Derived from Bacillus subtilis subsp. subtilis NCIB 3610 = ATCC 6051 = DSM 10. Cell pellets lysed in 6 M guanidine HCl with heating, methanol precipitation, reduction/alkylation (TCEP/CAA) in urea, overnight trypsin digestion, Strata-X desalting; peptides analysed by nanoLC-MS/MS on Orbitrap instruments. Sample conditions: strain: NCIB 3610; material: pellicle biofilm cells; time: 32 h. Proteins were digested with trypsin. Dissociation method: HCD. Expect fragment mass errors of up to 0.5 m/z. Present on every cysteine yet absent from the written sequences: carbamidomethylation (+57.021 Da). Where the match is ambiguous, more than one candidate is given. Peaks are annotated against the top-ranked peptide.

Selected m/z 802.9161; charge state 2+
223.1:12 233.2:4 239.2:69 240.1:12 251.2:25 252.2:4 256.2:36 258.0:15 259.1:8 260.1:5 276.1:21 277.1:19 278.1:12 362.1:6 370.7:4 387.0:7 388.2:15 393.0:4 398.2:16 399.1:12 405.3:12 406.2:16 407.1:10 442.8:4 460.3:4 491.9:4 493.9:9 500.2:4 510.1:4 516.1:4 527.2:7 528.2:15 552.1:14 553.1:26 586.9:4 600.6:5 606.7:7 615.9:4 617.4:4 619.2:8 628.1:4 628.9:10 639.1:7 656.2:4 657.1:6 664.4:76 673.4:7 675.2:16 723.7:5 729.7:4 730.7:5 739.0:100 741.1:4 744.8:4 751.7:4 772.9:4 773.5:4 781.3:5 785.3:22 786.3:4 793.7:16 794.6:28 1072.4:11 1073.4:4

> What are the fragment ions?
393.0 = y3 | 619.2 = y5 | 388.2 = y6++ | 675.2 = y11++ | 256.2 = b2 | 516.1 = b4 | 617.4 = b5 | 493.9 = b8++ | 664.4 = b11++ | 1072.4 = y9-NH3 | 239.2 = b2-NH3 | 793.7 = precursor-H2O++ | 1073.4 = y9-NH3 isotope

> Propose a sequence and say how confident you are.
- VRPYTVNRPEDMK	confident

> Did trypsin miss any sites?
No, none.